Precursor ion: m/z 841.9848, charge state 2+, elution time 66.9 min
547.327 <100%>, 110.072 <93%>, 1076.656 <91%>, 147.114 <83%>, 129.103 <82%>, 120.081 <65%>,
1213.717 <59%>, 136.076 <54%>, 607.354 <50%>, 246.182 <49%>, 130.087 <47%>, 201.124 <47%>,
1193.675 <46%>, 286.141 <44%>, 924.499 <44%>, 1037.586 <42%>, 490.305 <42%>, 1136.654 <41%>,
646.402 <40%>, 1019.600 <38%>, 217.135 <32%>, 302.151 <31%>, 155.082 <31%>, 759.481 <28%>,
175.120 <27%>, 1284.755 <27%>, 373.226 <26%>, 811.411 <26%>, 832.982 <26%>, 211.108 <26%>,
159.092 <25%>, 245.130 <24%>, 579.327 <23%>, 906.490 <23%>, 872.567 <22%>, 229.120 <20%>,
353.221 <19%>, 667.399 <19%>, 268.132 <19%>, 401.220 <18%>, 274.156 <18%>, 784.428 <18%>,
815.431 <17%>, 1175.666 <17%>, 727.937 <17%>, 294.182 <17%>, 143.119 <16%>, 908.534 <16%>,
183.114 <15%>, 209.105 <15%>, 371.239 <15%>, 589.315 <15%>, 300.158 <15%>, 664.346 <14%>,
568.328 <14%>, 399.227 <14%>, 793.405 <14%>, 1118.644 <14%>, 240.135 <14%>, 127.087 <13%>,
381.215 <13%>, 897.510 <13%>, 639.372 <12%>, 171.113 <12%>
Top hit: EVGLAHGFLLVGPFVK
Confidence: 50%
Could also be: EVGLAHGFLIVGPFVK (prob. 50%)
Measured neutral mass: 1681.955 Da
Fragment annotation for the leading candidate: 110.072: Imm-H; 120.081: Imm-F; 127.087: int. GP-CO; 129.103: y1-H2O; 130.087: y1-NH3; 143.119: int. GL-CO; 147.114: y1; 155.082: int. GP; 171.113: int. GL; 201.124: a2; 209.105: int. AH; 211.108: b2-H2O; 217.135: int. PF-CO; 229.120: b2; 245.130: int. PF; 246.182: y2; 268.132: b3-H2O; 286.141: b3; 302.151: int. GPF; 381.215: b4-H2O; 399.227: b4; 401.220: int. VGPF; 490.305: y4; 547.327: y5; 589.315: b6-H2O; 646.402: y6; 664.346: b7; 727.937: y14^2; 759.481: y7; 793.405: b8-H2O; 811.411: b8; 832.982: precursor-H2O^2; 872.567: y8; 906.490: b9-H2O; 924.499: b9; 1037.586: b10; 1076.656: y10; 1118.644: b11-H2O; 1136.654: b11; 1175.666: b12-H2O; 1193.675: b12; 1213.717: y11; 1284.755: y12

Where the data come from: Digestion was done with trypsin. How were the ions fragmented? By HCD.